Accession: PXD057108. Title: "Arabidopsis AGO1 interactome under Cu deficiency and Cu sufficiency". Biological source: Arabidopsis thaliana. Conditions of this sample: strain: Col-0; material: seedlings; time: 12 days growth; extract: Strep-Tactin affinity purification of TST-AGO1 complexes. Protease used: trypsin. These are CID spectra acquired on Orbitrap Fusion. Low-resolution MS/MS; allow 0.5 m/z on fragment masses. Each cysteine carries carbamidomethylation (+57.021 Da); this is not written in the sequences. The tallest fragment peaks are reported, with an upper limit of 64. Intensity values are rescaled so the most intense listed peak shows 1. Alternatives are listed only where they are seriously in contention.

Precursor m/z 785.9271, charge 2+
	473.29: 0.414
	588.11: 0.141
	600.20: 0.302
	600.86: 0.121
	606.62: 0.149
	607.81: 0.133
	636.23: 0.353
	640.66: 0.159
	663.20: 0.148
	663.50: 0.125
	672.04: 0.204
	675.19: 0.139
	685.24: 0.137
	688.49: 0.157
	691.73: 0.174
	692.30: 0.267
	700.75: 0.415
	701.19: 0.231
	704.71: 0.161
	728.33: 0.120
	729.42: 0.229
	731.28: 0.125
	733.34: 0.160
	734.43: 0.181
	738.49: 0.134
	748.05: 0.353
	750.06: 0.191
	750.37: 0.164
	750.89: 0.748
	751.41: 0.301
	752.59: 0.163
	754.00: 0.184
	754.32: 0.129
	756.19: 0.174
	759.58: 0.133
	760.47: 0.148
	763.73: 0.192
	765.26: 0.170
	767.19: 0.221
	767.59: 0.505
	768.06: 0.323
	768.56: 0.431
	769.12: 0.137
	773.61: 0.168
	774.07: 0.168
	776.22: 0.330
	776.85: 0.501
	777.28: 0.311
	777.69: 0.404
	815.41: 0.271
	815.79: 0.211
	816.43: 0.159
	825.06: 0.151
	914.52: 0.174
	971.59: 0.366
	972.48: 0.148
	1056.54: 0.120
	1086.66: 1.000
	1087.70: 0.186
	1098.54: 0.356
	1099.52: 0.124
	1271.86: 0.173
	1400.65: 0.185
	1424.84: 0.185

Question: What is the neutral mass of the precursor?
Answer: Mass (neutral) 1569.840 Da, computed as (m/z − 1.00728) × 2.

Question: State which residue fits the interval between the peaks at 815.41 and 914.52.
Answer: Peak-to-peak difference 99.11; matches valine (V), residue mass 99.07.

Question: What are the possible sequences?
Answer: AVEGKDGVNIDNLVK (99%)

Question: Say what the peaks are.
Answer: [(1086.66, "y10"), (750.89, "y14^2"), (776.85, "precursor-18^2"), (700.75, "y13^2"), (473.29, "y4"), (971.59, "y9"), (1098.54, "b11"), (636.23, "y12^2"), (600.20, "b6"), (815.41, "y7"), (1087.70, "y10 iso1"), (1400.65, "y13"), (1424.84, "b14"), (756.19, "b8"), (914.52, "y8"), (1271.86, "y12"), (972.48, "y9 iso1"), (588.11, "y5"), (738.49, "b8-18"), (1099.52, "b11 iso1")]

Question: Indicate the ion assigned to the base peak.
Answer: m/z 1086.66 is identified as y10, representing the last 10 residues (DGVNIDNLVK), charge 1+.

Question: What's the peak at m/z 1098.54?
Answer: Peak m/z 1098.54 -> b11: the first 11 residues (AVEGKDGVNID), charge 1+.